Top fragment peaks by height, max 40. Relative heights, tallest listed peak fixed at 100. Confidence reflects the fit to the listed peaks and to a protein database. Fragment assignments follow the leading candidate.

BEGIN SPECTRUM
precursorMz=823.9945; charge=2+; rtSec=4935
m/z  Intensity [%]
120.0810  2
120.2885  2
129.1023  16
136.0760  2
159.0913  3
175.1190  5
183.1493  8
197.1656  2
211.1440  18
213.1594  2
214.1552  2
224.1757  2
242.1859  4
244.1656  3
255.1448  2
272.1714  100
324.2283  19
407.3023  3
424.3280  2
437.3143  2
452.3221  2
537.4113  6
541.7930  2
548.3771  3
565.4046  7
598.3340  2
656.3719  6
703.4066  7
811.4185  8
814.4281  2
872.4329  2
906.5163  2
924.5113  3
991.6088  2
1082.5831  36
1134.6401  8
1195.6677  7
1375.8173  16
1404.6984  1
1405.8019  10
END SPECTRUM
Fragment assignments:
- 175.12: y1 +R
- 272.17: y2 +P
- 656.37: y6
- 1082.58: y10
- 541.79: y10^2
- 1195.67: y11 +L
- 598.33: y11^2
- 1405.80: y13 +PI
- 703.41: y13^2
- 242.19: b2 +KL
- 452.32: b4 +PI
- 565.40: b5 +L
- 991.61: b9
- 1375.82: b13
- 255.14: y2-NH3
- 224.18: b2-H2O
- 548.38: b5-NH3
- 424.33: a4
- 537.41: a5
- 183.15: internal LP-CO
- 211.14: internal LP
- 213.16: internal VI
- 324.23: internal LPI
- 437.31: internal LPIL
Rank 1: KLPILPLTDGVIDPR
Estimated probability: 0.99
Modified residues: none | Mass error: -1.4 ppm | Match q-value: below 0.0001 | Protein: Cobalamin biosynthesis protein CobW (Pden_2531, A1B524) | Position in protein: 208-222 | Residues the ladder does not order: K1-L2, P3-I4, P6-D9, G10-D13

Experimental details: The sample was prepared from Paracoccus denitrificans SD1. Conditions of this sample: material: cells. Protease: trypsin. Peptides were fragmented with HCD and the spectra were recorded on Orbitrap Exploris 480.